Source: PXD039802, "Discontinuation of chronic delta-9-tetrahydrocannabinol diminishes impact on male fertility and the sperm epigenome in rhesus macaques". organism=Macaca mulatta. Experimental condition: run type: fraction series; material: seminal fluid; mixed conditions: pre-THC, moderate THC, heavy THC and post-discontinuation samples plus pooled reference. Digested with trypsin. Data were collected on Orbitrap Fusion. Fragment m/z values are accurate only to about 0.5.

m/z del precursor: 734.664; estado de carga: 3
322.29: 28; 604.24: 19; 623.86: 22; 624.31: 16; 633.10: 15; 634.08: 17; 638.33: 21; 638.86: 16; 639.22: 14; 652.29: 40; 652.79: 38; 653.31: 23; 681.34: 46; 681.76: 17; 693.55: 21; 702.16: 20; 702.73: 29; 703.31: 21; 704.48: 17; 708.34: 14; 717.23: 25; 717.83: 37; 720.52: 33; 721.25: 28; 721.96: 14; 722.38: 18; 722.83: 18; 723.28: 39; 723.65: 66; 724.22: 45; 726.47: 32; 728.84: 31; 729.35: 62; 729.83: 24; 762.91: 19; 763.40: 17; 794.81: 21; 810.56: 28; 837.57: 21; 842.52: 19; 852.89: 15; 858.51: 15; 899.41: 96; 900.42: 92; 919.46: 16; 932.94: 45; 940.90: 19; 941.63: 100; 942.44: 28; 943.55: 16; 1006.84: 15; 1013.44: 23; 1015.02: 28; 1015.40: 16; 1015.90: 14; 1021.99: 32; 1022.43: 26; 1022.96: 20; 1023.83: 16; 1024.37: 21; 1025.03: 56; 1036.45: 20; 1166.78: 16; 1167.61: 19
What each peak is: 322.29 is y2; 604.24 is y10^2+; 633.10 is y11^2+; 652.29 is b10^2+; 703.31 is b4-18; 721.25 is b4; 728.84 is prec-18^3+; 810.56 is b13-18^2+; 842.52 is y6; 899.41 is y7; 940.90 is b15^2+; 1036.45 is y8
Likeliest peptide: [+304.2071]-SNTNC[+57.0215]GGGNHGYNNEFR, probability 0.90
Explained intensity: 20%
Backbone bonds with an ion: 7 of 16
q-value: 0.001
Residues the ladder does not order: S1-N4, C5-G6, G8-N9, Y12-E15, F16-R17